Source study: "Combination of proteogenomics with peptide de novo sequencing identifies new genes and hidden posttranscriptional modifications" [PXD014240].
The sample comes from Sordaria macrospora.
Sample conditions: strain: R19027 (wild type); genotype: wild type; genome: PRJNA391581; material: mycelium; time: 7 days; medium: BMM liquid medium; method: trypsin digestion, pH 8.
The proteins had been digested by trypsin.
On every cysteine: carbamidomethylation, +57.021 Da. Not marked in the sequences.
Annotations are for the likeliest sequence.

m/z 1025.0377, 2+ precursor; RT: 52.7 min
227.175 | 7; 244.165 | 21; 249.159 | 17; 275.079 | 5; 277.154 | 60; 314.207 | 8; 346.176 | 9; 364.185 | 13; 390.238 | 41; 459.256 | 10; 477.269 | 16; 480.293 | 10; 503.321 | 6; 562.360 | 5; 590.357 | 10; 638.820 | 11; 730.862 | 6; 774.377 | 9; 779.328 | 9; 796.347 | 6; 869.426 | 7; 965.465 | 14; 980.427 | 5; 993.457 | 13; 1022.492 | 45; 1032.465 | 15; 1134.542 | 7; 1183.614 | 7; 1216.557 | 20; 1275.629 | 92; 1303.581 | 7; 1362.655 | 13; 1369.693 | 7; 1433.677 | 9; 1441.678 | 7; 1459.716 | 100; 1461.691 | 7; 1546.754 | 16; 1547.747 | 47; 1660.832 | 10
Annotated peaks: y2 +PK 244.165 | y4 +VH 480.293 | y9 965.465 | y10 +G 1022.492 | y13 +PGV 1275.629 | y14 +S 1362.655 | y15 +P 1459.716 | y16 +S 1546.754 | b2 +YL 277.154 | b3 +L 390.238 | b4 +L 503.321 | b5 +S 590.357 | a2 249.159 | a5 562.360 | int(LL) 227.175 | int(LLS) 314.207
Best match: YLLLSPSPGVGPSGEDVHPK
Reliability: confident
Competing matches: none close
Modified residues: none
Theoretical neutral mass: 2048.0579 Da
Precursor error: +1.5 ppm
Matched intensity: 64%
Bond coverage: 10 of 19
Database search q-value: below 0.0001
Protein: Mannosyl-oligosaccharide glucosidase (SMACR_02453, A0A8S8ZVH8)
Taxon: Sordaria macrospora